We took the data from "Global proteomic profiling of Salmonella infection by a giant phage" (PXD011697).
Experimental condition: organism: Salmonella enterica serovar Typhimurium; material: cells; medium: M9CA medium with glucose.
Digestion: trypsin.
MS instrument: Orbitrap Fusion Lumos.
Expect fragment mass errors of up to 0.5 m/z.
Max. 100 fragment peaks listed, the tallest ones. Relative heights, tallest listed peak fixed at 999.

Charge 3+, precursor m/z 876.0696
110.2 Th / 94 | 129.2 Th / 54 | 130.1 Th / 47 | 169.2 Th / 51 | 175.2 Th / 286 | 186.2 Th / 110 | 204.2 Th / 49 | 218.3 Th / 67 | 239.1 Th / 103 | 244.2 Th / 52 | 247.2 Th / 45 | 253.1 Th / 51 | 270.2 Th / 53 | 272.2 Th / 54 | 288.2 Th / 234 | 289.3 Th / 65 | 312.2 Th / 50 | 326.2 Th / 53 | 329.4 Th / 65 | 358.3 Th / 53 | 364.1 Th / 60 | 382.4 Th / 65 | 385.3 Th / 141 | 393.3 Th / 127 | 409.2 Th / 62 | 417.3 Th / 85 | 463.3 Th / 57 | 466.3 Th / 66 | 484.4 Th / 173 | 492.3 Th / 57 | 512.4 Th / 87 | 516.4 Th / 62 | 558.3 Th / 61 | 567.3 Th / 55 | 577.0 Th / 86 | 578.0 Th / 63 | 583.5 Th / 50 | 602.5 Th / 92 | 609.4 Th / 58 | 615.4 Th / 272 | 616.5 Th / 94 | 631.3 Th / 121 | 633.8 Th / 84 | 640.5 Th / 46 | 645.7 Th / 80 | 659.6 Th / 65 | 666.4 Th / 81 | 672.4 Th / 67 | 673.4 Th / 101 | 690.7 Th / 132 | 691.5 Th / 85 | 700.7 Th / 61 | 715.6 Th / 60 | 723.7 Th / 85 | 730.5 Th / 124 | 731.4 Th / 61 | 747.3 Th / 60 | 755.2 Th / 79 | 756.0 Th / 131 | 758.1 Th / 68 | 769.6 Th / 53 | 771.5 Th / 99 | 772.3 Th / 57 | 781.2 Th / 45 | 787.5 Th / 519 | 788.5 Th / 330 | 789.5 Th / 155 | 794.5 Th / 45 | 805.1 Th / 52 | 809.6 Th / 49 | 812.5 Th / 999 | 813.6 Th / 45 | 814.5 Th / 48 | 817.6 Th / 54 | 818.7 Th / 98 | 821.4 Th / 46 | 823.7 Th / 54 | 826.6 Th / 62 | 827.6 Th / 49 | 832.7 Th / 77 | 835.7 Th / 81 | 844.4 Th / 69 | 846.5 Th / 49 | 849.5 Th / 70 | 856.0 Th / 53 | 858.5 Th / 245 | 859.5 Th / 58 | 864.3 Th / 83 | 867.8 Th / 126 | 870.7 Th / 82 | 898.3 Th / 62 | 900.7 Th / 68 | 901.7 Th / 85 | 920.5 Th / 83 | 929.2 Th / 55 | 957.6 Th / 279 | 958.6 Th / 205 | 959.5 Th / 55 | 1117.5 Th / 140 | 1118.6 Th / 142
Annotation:
| m/z | ion |
|---|---|
| 175.2 | y1 |
| 288.2 | y2 |
| 417.3 | y3 |
| 516.4 | y4 |
| 615.4 | y5 |
| 730.5 | y6 |
| 787.5 | y7 |
| 900.7 | y8 |
| 957.6 | y9 |
| 1117.5 | y10 |
| 771.5 | b6 |
| 512.4 | b8^2+ |
| 577.0 | b9^2+ |
| 633.8 | b10^2+ |
| 690.7 | b11^2+ |
| 835.7 | b13^2+ |
| 864.3 | b14^2+ |
| 920.5 | b15^2+ |
| 270.2 | y2-H2O |
| 110.2 | immonium H |
| 616.5 | y5 isotope |
| 731.4 | y6 isotope |
| 772.3 | b6 isotope |
| 788.5 | y7 isotope |
| 958.6 | y9 isotope |
Proposed peptides:
1. TTK(cam)M(ox)HVHDENNEC(cam)GIGDVVEIR [0.50]
2. TTKM(ox)H(cam)VHDENNEC(cam)GIGDVVEIR [0.20]
3. anything else [0.30]
The peaks do not settle the modification site.
Neutral mass: 2625.187 Da